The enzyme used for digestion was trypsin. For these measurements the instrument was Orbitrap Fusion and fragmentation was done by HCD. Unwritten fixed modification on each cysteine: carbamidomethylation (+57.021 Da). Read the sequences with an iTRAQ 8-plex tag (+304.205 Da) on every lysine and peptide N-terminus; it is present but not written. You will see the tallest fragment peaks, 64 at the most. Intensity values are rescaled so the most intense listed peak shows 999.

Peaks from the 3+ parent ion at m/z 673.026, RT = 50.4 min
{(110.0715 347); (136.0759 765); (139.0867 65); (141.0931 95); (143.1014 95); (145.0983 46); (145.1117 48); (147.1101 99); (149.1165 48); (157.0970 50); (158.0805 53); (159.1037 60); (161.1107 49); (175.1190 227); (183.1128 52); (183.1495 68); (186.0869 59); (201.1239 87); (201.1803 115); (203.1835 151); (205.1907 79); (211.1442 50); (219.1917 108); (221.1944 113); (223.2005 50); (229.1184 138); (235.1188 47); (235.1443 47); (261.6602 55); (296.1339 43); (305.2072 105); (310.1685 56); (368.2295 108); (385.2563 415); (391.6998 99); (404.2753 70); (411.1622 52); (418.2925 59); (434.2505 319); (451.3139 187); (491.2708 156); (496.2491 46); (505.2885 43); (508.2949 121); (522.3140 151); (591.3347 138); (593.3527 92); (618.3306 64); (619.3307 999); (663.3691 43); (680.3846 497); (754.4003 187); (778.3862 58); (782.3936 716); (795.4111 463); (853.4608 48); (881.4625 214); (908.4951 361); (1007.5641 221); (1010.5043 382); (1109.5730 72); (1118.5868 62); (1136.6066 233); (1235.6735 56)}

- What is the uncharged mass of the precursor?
  2016.056 Da = 3 × (m/z − 1.00728).

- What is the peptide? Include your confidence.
    EGQYVEVLDSAHPLR: near certain, 99%

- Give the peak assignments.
  619.3307 is b3, 136.0759 is Y immonium, 782.3936 is b4, 680.3846 is y6, 795.4111 is y7, 385.2563 is y3, 1010.5043 is b6, 908.4951 is y8, 110.0715 is H immonium, 434.2505 is b1, 1136.6066 is y10, 175.1190 is y1, 1007.5641 is y9, 881.4625 is b5, 754.4003 is a4, 491.2708 is b2, 522.3140 is y4, 229.1184 is internal VE, 591.3347 is a3, 368.2295 is y3-NH3, 593.3527 is y5, 201.1239 is internal VE-CO, 1109.5730 is b7, 183.1495 is internal PL-CO, 618.3306 is y11++, 1118.5868 is y10-H2O, 186.0869 is internal GQ, 778.3862 is y7-NH3, 1235.6735 is y11, 261.6602 is y4++, 411.1622 is internal DSAH, 211.1442 is internal PL, 235.1188 is internal HP, 296.1339 is internal SAH, 505.2885 is y4-NH3